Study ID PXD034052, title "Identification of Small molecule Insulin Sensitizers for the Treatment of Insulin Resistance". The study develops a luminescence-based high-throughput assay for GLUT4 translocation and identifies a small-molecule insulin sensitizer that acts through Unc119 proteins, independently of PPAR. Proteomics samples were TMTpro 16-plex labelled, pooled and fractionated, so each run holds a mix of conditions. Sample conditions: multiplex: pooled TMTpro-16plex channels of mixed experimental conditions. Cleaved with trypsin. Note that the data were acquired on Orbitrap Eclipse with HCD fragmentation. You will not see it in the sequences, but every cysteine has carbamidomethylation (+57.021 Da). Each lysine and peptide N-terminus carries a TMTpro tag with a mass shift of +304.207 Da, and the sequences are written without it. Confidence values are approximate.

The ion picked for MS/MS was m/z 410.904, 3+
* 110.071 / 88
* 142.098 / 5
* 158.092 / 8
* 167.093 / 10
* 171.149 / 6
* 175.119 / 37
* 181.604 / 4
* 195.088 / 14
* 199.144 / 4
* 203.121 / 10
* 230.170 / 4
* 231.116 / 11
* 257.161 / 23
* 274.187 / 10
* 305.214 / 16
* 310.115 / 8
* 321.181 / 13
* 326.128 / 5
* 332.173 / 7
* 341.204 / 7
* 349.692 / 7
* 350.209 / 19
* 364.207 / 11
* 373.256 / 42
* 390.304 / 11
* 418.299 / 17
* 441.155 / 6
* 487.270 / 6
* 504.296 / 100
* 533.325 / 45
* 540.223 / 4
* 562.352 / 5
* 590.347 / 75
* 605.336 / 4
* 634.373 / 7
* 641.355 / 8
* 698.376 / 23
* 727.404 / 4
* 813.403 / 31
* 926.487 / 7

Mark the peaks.
175.119 → y1 +R
274.187 → y2 +V
373.256 → y3 +V
504.296 → y4 +M
641.355 → y5 +H
321.181 → y5++
698.376 → y6 +G
349.692 → y6++
813.403 → y7 +D
418.299 → b1 +L
533.325 → b2 +D
590.347 → b3 +G
727.404 → b4 +H
364.207 → b4++
158.092 → y1-NH3
257.161 → y2-NH3
487.270 → y4-NH3
390.304 → a1
562.352 → a3
167.093 → int(GH-CO)
171.149 → int(VV-CO)
195.088 → int(GH)
199.144 → int(VV)
203.121 → int(MV-CO)
231.116 → int(MV)
310.115 → int(DGH)
326.128 → int(GHM)
441.155 → int(DGHM)
110.071 → imm H
305.214 → tag ion

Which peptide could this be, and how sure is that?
{"LDGHMVVR": "confident, 99%"}

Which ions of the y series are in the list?
y1, y2, y3, y4, y5, y6 and y7.

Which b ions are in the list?
b1, b2, b3 and b4.

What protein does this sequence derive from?
Neural cell adhesion molecule 1 (Ncam1, P13595), residues 356 to 363.

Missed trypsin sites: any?
No.